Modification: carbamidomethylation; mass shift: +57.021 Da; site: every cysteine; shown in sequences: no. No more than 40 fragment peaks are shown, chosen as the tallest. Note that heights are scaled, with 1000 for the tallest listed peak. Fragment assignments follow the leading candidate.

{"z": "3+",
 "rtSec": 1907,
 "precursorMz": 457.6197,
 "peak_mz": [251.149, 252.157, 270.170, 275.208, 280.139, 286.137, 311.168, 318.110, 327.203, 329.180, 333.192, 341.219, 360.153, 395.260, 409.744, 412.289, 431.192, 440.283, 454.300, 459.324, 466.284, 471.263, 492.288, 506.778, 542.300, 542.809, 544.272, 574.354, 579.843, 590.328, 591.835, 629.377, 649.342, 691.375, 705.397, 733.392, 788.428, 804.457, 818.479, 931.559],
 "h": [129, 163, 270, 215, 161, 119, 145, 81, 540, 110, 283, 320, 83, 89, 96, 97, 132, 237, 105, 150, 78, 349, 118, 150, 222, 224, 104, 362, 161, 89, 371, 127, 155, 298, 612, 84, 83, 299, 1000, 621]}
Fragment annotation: y2 = 275.208, y4 = 459.324, y5 = 574.354, y6 = 705.397, y7 = 818.479, y7^2 = 409.744, y8 = 931.559, y8^2 = 466.284, y10^2 = 579.843, y11^2 = 629.377, b3 = 327.203, b4 = 440.283, a4 = 412.289, int. MDA = 318.110, int. NLI = 341.219, int. LMDA = 431.192, int. NLIL = 454.300
Call: LVNLILMDAIKK [99%]
Modifications: none
Share of listed intensity explained: 55%
Cleavages seen: 9 of 11
Residues whose order the peaks leave open: A9-I10
Probable second peptide in the scan: ADVAAHITGTVWK, charge 3, m/z 456.91; its peaks: b3 = 286.137, y2 = 333.192, y5 = 590.328, y6 = 691.375, y7 = 804.457

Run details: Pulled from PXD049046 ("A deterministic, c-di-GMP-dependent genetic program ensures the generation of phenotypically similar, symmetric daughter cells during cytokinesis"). This one is from Myxococcus xanthus. Experimental condition: material: cells; treatment: biotin 100 µM and cephalexin 35 µg/ml; time: 4 h; medium: 1% CTT liquid medium; extract: streptavidin enrichment of biotinylated proteins, on-bead tryptic digest. Enzyme: trypsin. Acquisition: HCD on Orbitrap Exploris 480.